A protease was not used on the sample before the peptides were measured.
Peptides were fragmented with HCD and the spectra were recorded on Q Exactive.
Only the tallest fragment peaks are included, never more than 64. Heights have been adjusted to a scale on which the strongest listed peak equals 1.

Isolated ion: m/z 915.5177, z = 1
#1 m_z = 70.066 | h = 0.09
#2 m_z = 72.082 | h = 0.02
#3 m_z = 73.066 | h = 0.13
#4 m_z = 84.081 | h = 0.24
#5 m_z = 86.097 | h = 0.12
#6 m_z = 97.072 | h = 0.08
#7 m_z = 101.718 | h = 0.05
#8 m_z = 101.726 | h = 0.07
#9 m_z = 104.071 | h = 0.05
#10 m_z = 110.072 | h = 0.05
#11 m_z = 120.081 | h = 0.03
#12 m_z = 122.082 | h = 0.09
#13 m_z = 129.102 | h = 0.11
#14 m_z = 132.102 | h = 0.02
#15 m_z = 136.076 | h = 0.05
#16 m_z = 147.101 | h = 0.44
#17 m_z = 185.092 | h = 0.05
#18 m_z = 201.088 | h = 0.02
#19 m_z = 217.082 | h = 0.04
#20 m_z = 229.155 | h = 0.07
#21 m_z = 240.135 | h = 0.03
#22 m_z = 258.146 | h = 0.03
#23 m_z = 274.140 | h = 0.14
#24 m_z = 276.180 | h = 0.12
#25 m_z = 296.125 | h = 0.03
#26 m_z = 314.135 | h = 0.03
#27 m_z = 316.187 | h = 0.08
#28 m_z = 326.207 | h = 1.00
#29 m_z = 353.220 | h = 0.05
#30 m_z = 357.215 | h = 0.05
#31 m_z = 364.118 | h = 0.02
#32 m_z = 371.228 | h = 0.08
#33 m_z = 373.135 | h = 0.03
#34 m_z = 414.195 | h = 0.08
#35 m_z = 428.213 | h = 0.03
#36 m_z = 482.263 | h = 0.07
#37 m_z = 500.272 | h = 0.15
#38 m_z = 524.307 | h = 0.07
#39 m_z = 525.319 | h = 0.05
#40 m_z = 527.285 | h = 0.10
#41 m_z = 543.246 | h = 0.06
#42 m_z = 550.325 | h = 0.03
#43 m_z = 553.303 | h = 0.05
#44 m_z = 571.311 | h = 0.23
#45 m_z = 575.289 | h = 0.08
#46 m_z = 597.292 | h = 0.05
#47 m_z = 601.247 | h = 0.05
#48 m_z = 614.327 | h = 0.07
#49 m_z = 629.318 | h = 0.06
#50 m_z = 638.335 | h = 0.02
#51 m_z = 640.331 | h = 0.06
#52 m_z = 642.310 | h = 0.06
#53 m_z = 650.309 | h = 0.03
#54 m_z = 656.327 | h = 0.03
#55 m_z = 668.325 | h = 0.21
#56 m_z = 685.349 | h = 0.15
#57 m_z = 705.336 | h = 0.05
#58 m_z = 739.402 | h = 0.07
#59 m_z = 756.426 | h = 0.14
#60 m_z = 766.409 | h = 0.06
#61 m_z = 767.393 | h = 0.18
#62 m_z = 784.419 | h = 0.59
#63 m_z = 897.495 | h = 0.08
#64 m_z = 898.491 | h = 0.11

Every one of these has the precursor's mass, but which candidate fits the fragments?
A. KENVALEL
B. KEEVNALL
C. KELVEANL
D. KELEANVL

D, sequence KELEANVL. Matched b and y ions by option: 3 for A, 3 for B, 4 for C and 7 for D.

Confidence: 99%
Labelled peaks: 132.102 -> y1, 258.146 -> b2, 371.228 -> b3, 500.272 -> b4, 571.311 -> b5, 685.349 -> b6, 784.419 -> b7, 527.285 -> y5-H2O, 482.263 -> b4-H2O, 553.303 -> b5-H2O, 668.325 -> b6-NH3, 766.409 -> b7-H2O, 767.393 -> b7-NH3, 756.426 -> a7, 897.495 -> precursor-H2O, 898.491 -> precursor-NH3, 428.213 -> internal LEAN, 72.082 -> Imm-V, 84.081 -> Imm-K-NH3, 86.097 -> Imm-L/I